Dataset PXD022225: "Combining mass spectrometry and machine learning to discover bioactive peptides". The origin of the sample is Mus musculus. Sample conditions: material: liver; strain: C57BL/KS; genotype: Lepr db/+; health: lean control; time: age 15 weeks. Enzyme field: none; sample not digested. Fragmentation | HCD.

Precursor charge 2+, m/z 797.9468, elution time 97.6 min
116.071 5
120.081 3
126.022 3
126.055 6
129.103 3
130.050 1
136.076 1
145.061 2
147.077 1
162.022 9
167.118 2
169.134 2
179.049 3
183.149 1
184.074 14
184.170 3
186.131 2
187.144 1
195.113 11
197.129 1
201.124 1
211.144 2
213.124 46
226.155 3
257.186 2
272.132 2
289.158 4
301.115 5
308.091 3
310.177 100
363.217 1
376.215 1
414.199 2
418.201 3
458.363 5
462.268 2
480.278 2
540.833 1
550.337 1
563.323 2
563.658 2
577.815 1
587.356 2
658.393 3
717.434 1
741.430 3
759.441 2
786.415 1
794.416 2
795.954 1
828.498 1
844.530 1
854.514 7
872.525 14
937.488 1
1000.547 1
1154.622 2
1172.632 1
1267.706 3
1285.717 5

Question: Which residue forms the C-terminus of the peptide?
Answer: Proline [P].

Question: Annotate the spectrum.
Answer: y1 = 116.07 | Imm-F = 120.08 | a2 = 145.06 | int. IP-CO = 183.15 | y2-H2O = 195.11 | int. IP = 211.14 | y2 = 213.12 | int. PK = 226.16 | b3 = 301.12 | y3 = 310.18 | b4 = 414.20 | b11-H2O 2+ = 577.82 | int. PKFTI = 587.36 | int. PKFTIA = 658.39 | b7 = 786.42 | b9 = 1000.55 | b11-H2O = 1154.62 | b11 = 1172.63 | b12-H2O = 1267.71 | b12 = 1285.72

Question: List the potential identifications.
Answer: GDQIPKFTIATLPPP (99%)